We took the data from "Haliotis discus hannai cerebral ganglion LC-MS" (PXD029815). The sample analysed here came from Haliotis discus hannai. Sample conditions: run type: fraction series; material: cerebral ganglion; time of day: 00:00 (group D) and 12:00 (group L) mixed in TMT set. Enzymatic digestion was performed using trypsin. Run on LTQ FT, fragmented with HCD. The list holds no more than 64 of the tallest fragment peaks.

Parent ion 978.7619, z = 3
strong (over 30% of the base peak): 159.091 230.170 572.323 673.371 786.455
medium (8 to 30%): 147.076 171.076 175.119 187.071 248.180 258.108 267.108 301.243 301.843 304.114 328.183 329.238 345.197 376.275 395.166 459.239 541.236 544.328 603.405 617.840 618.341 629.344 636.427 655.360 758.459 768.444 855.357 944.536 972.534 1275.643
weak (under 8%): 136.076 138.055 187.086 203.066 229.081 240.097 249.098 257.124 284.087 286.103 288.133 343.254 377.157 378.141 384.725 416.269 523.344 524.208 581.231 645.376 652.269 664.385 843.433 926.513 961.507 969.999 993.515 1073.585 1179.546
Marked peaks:
147.076: y1
541.236: y4
855.357: y7
345.197: b1
459.239: b2
572.323: b3
673.371: b4
786.455: b5
972.534: b6
1073.585: b7
1275.643: b9
257.124: y2-18
258.108: y2-17
524.208: y4-17
652.269: y5-17
655.360: b4-18
768.444: b5-18
544.328: a3
645.376: a4
758.459: a5
944.536: a6
187.071: internal DA
203.066: internal SD
249.098: internal HE-18
267.108: internal HE
286.103: internal TSD-18
288.133: internal WT
304.114: internal TSD
377.157: internal EQH-18
395.166: internal EQH
159.091: immonium W
230.170: tag ion
ID: [+229.1629]-DNLTLWTSDAQGDDGEMGEQHEQQ with an M+1 precursor, probability 0.90
Modified residues: a TMT 6/10/11-plex tag on the N-terminus
Elemental formula: C117[13C]4H182N33[15N]O49S
Calculated monoisotopic mass: 2932.2620 Da
Intensity explained: 67%
Bond coverage: 11 of 23
From protein: 14-3-3zeta (A0A977THL2)
Position in protein: 250-273
Residues whose order the peaks leave open: S8-D9, A10-M17, G18-Q20, H21-Q23